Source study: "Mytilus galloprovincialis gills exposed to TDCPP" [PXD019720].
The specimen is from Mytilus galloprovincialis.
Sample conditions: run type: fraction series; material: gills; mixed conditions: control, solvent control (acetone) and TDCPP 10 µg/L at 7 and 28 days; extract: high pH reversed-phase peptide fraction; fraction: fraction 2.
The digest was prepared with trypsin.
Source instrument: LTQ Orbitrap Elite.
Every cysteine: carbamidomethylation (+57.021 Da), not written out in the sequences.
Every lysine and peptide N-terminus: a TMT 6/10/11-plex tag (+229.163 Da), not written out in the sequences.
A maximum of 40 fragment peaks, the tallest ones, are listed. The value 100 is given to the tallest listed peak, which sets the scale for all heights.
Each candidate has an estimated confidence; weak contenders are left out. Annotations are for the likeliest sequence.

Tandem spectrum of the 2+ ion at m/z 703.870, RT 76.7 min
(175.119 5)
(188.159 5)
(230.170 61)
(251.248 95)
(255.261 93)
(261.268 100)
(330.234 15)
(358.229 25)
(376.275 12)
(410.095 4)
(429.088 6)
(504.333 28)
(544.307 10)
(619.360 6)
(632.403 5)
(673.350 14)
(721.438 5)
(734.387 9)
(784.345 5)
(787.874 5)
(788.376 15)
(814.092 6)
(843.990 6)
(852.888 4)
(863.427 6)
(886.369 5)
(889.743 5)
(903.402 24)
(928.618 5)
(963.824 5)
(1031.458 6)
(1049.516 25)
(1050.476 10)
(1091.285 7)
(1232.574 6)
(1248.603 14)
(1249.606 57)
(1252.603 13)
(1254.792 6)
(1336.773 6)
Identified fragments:
376.275 → y1
504.333 → y2
619.360 → y3
734.387 → y4
863.427 → y5
1049.516 → y6
358.229 → b1
544.307 → b2
673.350 → b3
788.376 → b4
903.402 → b5
1031.458 → b6
886.369 → b5-NH3
330.234 → a1
230.170 → intact tag
Match: QWEDDQK
Certainty: 0.99
Mods: only the fixed ones | Matched intensity: 35% | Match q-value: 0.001 | Protein match: Cilia- and flagella-associated protein 97 (MGAL_10B037556, A0A8B6G465) | Taxon: Mytilus galloprovincialis | Neutral mass: 1405.725 Da | Order not shown by the fragments: none